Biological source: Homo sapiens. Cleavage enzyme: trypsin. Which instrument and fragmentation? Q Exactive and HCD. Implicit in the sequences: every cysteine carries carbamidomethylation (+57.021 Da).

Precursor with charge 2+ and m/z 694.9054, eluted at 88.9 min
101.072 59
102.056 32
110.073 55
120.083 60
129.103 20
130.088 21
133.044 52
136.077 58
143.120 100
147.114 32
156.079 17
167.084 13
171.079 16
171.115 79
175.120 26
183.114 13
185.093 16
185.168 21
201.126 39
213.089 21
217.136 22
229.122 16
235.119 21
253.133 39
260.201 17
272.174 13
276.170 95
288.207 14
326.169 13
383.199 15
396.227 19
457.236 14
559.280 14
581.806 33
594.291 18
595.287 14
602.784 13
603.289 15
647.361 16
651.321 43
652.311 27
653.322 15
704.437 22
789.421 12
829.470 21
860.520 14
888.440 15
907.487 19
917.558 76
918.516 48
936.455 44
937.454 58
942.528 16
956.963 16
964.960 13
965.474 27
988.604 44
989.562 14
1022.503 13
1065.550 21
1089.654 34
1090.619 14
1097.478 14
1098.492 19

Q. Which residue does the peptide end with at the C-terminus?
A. K = lysine.

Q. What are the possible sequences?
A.
* GIETAGGVMTVLIK [near certain, 99%]

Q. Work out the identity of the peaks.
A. 102.056: imm. E; 129.103: y1-H2O; 130.088: y1-NH3; 143.120: a2; 147.114: y1; 171.115: b2; 260.201: y2; 383.199: b4-H2O; 704.437: y6; 860.520: y8; 917.558: y9; 988.604: y10; 1089.654: y11

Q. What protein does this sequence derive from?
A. Heat shock cognate 71 kDa protein (HSPA8, P11142), residues 402 to 415.

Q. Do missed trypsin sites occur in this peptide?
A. No.